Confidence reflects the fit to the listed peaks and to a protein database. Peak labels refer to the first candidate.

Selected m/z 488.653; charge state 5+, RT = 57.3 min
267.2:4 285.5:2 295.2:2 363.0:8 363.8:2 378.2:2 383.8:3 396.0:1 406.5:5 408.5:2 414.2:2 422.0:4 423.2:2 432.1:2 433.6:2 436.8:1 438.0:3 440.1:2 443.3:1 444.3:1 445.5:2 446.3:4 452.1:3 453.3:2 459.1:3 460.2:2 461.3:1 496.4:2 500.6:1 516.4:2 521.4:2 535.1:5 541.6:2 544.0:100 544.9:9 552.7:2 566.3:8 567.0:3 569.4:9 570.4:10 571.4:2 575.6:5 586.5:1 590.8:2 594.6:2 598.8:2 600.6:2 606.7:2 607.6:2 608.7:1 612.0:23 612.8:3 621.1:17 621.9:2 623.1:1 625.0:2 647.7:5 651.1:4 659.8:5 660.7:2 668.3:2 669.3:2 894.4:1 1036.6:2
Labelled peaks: 267.2 a2, 438.0 y7++, 544.0 y9++, 570.4 b9++, 600.6 y10++, 612.0 b10-H2O++, 621.1 b10++, 651.1 y11++
Proposed sequence: FFTFHADIC(+57.02)TLPDTEKQIKK (probable, 90%)
Mods: carbamidomethylation on C9
Chemical formula: C112H171N27O32S
Monoisotopic mass: 2438.2304 Da
Cleavages seen: 4 of 19

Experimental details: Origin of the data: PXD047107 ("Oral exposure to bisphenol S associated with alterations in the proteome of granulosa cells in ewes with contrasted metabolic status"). The material is from Ovis aries. Conditions of this sample: strain: Ile-de-France; material: granulosa cells from preovulatory follicles; fraction: gel band 1. The protease used was trypsin. Mass spectrometer: LTQ Orbitrap Velos. Fragment tolerance: 0.5 m/z.